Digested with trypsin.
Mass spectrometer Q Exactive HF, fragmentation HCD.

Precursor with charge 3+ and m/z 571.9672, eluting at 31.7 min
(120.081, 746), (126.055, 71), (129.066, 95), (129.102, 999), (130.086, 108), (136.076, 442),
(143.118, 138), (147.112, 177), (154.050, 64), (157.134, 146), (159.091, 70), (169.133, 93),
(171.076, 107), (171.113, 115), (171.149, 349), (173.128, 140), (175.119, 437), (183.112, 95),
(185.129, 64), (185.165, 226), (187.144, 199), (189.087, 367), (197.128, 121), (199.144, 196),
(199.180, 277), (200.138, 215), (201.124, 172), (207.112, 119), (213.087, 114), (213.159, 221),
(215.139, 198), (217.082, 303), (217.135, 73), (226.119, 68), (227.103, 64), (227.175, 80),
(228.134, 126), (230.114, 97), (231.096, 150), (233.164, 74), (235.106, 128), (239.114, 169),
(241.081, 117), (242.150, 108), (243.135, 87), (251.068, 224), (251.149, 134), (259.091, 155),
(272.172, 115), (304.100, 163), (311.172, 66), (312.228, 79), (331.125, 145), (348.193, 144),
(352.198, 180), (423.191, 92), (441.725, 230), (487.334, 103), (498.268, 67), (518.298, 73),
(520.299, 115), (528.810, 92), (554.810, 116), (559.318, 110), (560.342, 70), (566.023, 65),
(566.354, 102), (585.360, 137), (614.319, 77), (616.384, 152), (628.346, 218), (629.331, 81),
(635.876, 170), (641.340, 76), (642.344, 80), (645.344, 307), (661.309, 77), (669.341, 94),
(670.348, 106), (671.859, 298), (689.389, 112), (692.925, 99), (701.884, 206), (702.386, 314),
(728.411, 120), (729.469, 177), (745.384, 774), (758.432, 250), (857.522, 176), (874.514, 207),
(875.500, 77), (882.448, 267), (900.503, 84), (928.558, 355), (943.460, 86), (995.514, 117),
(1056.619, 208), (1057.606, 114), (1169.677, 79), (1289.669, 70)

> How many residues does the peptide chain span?
Its length is 14 residues.

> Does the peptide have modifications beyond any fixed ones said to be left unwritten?
Negative.

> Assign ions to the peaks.
y1 +R at 175.119, y6 at 745.384, y7 +H at 882.448, y7++ at 441.725, y8 +L at 995.514, y8++ at 498.268, y9++ +L at 554.810, y10++ +F at 628.346, y11++ +S at 671.859, y12++ +L at 728.411, b2 +EE at 259.091, b2-H2O at 241.081, a2 at 231.096, int(LSF) at 348.193, Imm-F at 120.081

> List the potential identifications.
EELSFLLHPEESKR [99%]
Further peaks fit a co-eluting peptide: SENITLQAQIEALKR, charge 3, m/z 571.99; its peaks: b2 at 217.082, b3 at 331.125, y4 at 487.334, y7 at 857.522, y8 at 928.558, y9 at 1056.619